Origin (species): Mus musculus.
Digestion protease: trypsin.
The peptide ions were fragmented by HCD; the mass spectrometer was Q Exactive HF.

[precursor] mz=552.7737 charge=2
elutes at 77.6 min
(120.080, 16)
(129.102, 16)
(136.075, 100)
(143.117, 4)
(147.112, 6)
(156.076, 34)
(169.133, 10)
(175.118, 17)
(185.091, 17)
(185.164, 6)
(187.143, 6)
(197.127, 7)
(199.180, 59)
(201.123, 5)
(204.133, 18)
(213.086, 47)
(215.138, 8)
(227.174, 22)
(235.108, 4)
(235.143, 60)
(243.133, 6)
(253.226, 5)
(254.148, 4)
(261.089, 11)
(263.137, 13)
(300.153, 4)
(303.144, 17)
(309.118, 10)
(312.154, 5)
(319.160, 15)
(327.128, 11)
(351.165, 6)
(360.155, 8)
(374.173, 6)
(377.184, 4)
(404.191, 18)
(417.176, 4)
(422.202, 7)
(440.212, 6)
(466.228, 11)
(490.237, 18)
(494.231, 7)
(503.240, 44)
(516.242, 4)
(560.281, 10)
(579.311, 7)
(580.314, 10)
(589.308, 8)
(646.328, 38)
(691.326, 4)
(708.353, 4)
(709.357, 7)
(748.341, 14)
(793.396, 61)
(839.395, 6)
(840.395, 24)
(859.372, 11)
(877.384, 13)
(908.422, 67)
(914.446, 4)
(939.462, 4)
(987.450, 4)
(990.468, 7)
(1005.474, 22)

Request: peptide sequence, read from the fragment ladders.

For the precursor at m/z 552.7737 in charge state 2+, the neutral mass is 1103.533 Da.

y series, read from the C-terminus, beginning at water plus a proton (19.018):
y1 175.118: +156.100 = R
y3 490.237: +315.119 = a gap that may be E + W (this step gives no order)
y4 589.308: +99.071 = V
y5 646.328: +57.020 = G
y6 793.396: +147.068 = F
y7 908.422: +115.026 = D
y8 1005.474: +97.052 = P
Mass difference, last y ion to MH+: 99.07 = V

b series | from N-terminus | start H+ (1.007):
b2 197.127: +196.120 = a gap that may be P + V (this step gives no order)
b3 312.154: +115.027 = D
b5 516.242: +204.088 = a gap that may be F + G (this step gives no order)

What the steps support is VPDFGV(315.119 Da)R; they leave the rest open.

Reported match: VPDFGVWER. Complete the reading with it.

315.119: WE, 315.122 by calculation
Its calculated mass is 1103.540 Da, and the precursor gives 1103.533.

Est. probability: 99%
Fragment annotation: 120.080 immonium F, 169.133 a2, 175.118 y1, 197.127 b2, 312.154 b3, 360.155 internal-PDF, 417.176 internal-PDFG, 490.237 y3, 494.231 y8-H2O²⁺, 503.240 y8²⁺, 516.242 b5, 589.308 y4, 646.328 y5, 793.396 y6, 908.422 y7, 1005.474 y8
Probably co-isolated: YVMELFDGK (2+, m/z 551.26): 147.112 y1, 204.133 y2, 263.137 b2, 319.160 y3, 466.228 y4, 579.311 y5, 708.353 y6, 839.395 y7